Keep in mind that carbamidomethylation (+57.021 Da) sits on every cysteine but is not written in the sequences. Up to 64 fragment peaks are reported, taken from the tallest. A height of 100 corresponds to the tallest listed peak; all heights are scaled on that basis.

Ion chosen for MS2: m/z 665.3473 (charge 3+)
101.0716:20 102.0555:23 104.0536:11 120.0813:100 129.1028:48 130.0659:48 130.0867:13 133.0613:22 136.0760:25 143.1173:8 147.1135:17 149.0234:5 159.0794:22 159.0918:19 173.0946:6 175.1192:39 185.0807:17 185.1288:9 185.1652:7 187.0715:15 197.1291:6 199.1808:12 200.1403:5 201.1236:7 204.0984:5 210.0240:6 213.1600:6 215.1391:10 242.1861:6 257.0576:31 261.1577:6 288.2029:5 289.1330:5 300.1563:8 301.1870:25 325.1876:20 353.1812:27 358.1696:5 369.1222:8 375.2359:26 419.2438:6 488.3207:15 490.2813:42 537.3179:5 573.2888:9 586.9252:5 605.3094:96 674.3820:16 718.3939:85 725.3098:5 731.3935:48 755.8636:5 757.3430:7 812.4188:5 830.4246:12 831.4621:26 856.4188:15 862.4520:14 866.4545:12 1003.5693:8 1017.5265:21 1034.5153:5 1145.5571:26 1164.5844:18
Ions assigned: 175.12 [y1], 419.24 [y3], 490.28 [y4], 605.31 [y5], 718.39 [y6], 242.19 [b2], 573.29 [b5], 830.42 [b8], 1034.52 [b10], 289.13 [y2-NH3], 812.42 [b8-H2O], 1145.56 [b11-H2O], 185.13 [AI internal], 187.07 [GE internal], 300.16 [GEL internal], 102.06 [Imm-E], 104.05 [Imm-M], 120.08 [Imm-F]
ID: LKDSESAVFGELIDAIMR, 99%
Theoretical neutral mass: 1993.0190 Da
Cleavages seen: 9 of 17
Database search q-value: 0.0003
Protein: Uncharacterized protein (Tb11.02.3880, Q385G3)
Residues: 315-332
Taxon: Trypanosoma brucei
Neutral mass: 1993.020 Da
Stretches of unproven order: L1-K2, D3-E5, S6-V8, F9-G10, E11-L12, I16-M17

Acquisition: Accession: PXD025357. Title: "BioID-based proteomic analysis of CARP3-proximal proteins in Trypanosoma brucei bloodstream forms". The sample originates from Trypanosoma brucei. The sample: material: cells; time: bloodstream form. Proteins were digested with trypsin. Instrument for these spectra: Q Exactive. Fragment peaks have been charge-reduced to 1+ wherever their charge could be determined.